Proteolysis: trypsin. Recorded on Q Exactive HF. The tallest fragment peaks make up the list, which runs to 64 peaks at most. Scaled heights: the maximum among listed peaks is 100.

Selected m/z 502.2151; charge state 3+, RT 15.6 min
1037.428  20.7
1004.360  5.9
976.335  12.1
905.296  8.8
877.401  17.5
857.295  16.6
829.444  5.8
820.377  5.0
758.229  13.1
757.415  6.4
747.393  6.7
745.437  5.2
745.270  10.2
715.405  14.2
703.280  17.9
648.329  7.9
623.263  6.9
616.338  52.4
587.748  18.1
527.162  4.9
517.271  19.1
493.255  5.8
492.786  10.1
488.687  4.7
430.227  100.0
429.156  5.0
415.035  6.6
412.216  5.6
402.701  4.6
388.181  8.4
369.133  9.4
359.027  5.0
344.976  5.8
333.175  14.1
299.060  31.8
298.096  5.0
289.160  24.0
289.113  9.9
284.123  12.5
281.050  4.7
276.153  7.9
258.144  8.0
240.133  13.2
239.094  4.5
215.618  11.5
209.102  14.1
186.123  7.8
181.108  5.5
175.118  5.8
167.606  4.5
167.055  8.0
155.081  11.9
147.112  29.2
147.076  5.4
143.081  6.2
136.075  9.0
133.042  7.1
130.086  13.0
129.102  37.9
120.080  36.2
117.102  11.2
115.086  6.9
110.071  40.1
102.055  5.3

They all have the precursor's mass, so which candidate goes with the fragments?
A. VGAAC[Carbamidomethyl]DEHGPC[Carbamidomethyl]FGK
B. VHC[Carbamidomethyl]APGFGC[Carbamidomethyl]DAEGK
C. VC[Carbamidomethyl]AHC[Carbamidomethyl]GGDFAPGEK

The peptide is VC[Carbamidomethyl]AHC[Carbamidomethyl]GGDFAPGEK (C).

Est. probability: 99%
Peak labels: 102.055 [E immonium] | 110.071 [H immonium] | 120.080 [F immonium] | 129.102 [y1-H2O] | 130.086 [y1-NH3] | 133.042 [C(cam) immonium] | 147.112 [y1] | 155.081 [internal-PG] | 181.108 [internal-AH-CO] | 209.102 [internal-AH] | 215.618 [y4^2] | 258.144 [y2-H2O] | 276.153 [y2] | 284.123 [internal-PGE] | 298.096 [internal-HC[Carbamidomethyl]] | 333.175 [y3] | 369.133 [internal-C[Carbamidomethyl]AH] | 412.216 [y4-H2O] | 429.156 [b8^2] | 430.227 [y4] | 587.748 [y11^2] | 623.263 [y12^2] | 648.329 [y6] | 703.280 [y13^2] | 820.377 [y8] | 857.295 [b8] | 877.401 [y9] | 1004.360 [b9] | 1037.428 [y10]
Likely also present: SSNVVIDNR [z=2] - 175.118 [y1] | 289.113 [b3] | 289.160 [y2] | 388.181 [b4] | 517.271 [y4] | 616.338 [y5] | 715.405 [y6] | 829.444 [y7]